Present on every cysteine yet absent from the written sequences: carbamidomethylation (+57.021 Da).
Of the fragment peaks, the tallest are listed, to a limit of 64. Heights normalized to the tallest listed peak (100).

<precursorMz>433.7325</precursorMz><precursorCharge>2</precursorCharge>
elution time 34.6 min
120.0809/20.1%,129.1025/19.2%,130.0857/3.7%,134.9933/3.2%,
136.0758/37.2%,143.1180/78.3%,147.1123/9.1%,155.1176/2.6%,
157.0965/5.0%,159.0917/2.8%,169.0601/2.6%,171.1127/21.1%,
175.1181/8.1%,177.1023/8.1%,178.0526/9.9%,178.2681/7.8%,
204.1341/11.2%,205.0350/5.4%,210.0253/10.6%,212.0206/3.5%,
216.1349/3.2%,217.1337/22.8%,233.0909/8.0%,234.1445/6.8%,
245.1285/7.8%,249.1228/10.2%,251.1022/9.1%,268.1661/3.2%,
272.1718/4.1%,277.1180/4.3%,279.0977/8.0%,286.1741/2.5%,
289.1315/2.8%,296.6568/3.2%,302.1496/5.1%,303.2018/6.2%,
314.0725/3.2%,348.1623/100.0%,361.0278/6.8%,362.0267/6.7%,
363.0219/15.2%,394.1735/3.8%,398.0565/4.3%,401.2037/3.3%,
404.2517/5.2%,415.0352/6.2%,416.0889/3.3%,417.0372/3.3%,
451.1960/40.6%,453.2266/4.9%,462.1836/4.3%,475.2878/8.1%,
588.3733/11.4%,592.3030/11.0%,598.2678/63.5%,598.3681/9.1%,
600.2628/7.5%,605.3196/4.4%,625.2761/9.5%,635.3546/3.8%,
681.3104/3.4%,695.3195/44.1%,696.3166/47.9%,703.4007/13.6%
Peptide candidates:
#1 YDLATVGK 0.99
Mods: none | Formula: C39H63N9O13 | Calculated monoisotopic mass: 865.4545 Da | Matched intensity: 18% | Source protein: GPI-anchor transamidase component GPAA1 (Gpaa1, Q9WTK3) | Species: Mus musculus | Neutral mass: 865.450 Da
Identified fragments: y1-H2O at 129.1025, y1-NH3 at 130.0857, Imm-Y at 136.0758, y1 at 147.1123, y2 at 204.1341, a2 at 251.1022, b2 at 279.0977, y3-NH3 at 286.1741, y3 at 303.2018, y4 at 404.2517, y5 at 475.2878, y6 at 588.3733, y7 at 703.4007
Probable co-eluting peptide: GLPFGCSK (2+), giving b2 at 171.1127, y2 at 234.1445, b3 at 268.1661, y3 at 394.1735, y4 at 451.1960, y5 at 598.2678, y6 at 695.3195

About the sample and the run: Sample organism: Mus musculus. The study profiles the protein composition of 80S monosomes purified from nine adult mouse tissues to look for tissue-specific ribosome heterogeneity. It also profiles testes at 1, 2, 3 and 4 weeks after birth to follow ribosome composition during testis development. Recorded for this sample: material: testis; time: 4 weeks postnatal; extract: 80S ribosome (monosome) proteins. Enzyme used for proteolysis: trypsin. Mass spectrometer: Orbitrap Fusion Lumos. Fragmentation method: HCD.